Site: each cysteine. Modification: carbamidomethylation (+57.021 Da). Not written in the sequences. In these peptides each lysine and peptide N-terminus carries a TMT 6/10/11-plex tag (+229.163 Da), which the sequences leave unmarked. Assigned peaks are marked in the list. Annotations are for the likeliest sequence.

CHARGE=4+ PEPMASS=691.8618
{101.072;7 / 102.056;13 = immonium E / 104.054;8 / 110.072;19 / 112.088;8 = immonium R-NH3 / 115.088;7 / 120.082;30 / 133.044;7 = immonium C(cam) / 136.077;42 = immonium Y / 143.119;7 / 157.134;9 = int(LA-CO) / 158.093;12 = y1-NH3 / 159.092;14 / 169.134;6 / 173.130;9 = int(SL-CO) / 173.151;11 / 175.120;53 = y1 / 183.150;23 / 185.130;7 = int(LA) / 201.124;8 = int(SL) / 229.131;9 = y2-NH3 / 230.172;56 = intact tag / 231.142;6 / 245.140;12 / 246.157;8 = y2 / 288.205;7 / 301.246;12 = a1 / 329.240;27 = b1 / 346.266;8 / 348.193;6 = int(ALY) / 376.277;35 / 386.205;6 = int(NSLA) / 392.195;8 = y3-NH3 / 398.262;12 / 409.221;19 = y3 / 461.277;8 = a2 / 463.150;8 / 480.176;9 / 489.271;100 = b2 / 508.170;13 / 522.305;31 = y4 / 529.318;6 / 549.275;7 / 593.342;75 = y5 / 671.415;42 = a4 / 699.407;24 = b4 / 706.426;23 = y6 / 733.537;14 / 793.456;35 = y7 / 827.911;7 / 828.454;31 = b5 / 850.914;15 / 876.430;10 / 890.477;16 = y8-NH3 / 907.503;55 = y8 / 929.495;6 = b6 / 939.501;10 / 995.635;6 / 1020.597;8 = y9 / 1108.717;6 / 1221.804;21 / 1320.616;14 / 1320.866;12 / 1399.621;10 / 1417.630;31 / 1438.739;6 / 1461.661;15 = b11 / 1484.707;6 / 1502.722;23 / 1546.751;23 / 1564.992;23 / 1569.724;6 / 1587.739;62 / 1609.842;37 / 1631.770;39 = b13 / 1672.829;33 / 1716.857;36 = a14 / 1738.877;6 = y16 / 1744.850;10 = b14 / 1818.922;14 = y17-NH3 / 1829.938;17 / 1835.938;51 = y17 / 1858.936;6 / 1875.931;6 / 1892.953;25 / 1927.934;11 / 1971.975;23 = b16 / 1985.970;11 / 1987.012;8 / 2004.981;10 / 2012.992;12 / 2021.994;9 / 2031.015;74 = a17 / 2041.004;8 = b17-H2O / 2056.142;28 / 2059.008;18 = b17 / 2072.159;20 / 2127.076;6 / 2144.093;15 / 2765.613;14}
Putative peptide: VCPIETPEGPNIGLINSLALYAR + a calcium ion in place of two protons (+37.947 Da) (site open), 0.90
Measured neutral mass: 2763.418 Da

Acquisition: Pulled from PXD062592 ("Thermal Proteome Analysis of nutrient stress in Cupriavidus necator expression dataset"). The biological source of the sample is Cupriavidus necator H16. Sample details: strain: H16; material: cells. Proteins were digested with trypsin. Acquired on Q Exactive. Processing: isotope clusters collapsed and converted to charge 1; other peaks left as measured.